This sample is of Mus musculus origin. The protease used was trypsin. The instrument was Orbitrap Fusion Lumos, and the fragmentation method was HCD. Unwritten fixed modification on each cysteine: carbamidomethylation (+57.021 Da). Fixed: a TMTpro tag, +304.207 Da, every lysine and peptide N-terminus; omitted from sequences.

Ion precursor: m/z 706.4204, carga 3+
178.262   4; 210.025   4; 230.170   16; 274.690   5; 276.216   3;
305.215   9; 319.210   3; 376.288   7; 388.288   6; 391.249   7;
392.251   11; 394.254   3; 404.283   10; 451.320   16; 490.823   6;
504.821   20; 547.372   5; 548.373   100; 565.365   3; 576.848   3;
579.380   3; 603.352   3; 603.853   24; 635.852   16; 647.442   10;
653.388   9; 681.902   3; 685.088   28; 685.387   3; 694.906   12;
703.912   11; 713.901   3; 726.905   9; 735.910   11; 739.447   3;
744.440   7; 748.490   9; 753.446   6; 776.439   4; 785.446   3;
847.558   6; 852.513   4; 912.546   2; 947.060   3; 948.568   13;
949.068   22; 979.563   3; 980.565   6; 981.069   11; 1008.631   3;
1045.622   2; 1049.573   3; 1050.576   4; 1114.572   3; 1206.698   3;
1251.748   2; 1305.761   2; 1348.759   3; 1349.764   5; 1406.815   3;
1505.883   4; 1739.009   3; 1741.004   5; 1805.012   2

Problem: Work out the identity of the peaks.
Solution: 451.320 -> y1 +K, 548.373 -> y2 +P, 274.690 -> y2^2, 647.442 -> y3 +V, 748.490 -> y4 +T, 847.558 -> y5 +V, 404.283 -> b1 +V, 1008.631 -> b4 +KGD, 504.821 -> b4^2, 635.852 -> b6^2 +M[Oxidation]D, 685.387 -> b7^2 +V, 735.910 -> b8^2 +T, 785.446 -> b9^2 +V, 1045.622 -> y7-CH4SO, 1206.698 -> b6-CH4SO, 1305.761 -> b7-CH4SO, 1406.815 -> b8-CH4SO, 726.905 -> b8-H2O^2, 1505.883 -> b9-CH4SO, 776.439 -> b9-H2O^2, 376.288 -> a1, 685.088 -> parent-CH4SO^3, 305.215 -> cleaved tag

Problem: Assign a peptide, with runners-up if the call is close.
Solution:
1. VKGDM[Oxidation]DVTVPK 0.99